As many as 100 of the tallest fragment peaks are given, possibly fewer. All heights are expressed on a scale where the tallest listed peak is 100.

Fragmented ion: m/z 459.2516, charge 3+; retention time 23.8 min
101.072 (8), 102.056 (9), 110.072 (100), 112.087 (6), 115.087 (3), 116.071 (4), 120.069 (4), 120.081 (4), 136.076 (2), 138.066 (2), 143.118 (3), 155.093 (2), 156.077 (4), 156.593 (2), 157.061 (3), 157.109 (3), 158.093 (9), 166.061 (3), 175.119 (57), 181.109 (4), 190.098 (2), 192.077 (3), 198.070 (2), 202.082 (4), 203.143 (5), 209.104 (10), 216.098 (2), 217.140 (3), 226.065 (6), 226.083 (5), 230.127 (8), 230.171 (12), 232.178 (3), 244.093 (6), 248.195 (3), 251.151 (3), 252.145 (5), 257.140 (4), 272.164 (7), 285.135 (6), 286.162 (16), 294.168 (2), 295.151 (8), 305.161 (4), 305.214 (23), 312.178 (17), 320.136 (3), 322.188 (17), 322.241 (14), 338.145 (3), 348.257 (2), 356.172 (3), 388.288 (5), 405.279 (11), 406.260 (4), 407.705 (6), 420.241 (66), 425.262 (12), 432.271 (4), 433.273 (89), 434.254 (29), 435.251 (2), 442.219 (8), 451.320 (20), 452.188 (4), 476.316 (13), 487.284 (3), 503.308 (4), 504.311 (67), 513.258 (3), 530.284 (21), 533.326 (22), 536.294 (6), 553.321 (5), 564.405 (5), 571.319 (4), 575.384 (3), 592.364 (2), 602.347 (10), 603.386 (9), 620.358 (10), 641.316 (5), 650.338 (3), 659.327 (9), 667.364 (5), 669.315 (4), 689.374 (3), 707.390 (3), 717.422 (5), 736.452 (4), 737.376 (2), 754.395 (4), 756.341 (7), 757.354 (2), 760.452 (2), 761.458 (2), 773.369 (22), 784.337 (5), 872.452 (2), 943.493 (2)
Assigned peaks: 175.12: y1 +R, 322.19: y2 +F, 230.13: y3(2+) +H, 530.28: y4 +A, 659.33: y5 +E, 773.37: y6 +N, 433.27: b1 +[TMTpro]-Q, 504.31: b2 +A, 603.39: b3 +V, 717.42: b4 +N, 157.11: y1-H2O, 158.09: y1-NH3, 305.16: y2-NH3, 442.22: y3-NH3, 513.26: y4-NH3, 641.32: y5-H2O, 756.34: y6-NH3, 487.28: b2-NH3, 405.28: a1, 476.32: a2, 575.38: a3, 181.11: int. AH-CO, 209.10: int. AH, 216.10: int. NE-CO, 226.08: int. NE-H2O, 244.09: int. NE, 257.14: int. HF-CO, 285.14: int. HF, 320.14: int. EAH-H2O, 338.15: int. EAH, 356.17: int. AHF, 452.19: int. NEAH, 101.07: imm Q, 102.06: imm E, 110.07: imm H, 112.09: imm R-NH3, 120.08: imm F, 305.21: whole tag
Candidates, best first:
1. [TMTpro]-QAVNEAHFR (0.99)
Modified residues: a TMTpro tag on the N-terminus
Elemental formula: C54[13C]7H95N17[15N]2O17
Calculated monoisotopic mass: 1374.7329 Da
Bond coverage: 8 of 8
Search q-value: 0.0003
Observed mass: 1374.733 Da
Order taken from the database: none
Further peaks fit a co-eluting peptide: [TMTpro]-DLSSNQLHR/3 at m/z 458.59, with 312.18: y2, 425.26: y3, 533.33: b2, 553.32: y4, 620.36: b3, 667.36: y5, 707.39: b4, 754.40: y6

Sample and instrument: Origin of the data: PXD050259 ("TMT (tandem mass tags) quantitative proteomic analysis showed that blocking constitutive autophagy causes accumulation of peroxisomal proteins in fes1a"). Organism: Arabidopsis thaliana. Sample details: material: seedlings; medium: MS solid medium. Protease used: trypsin. Instrument: Q Exactive HF; fragmentation: HCD.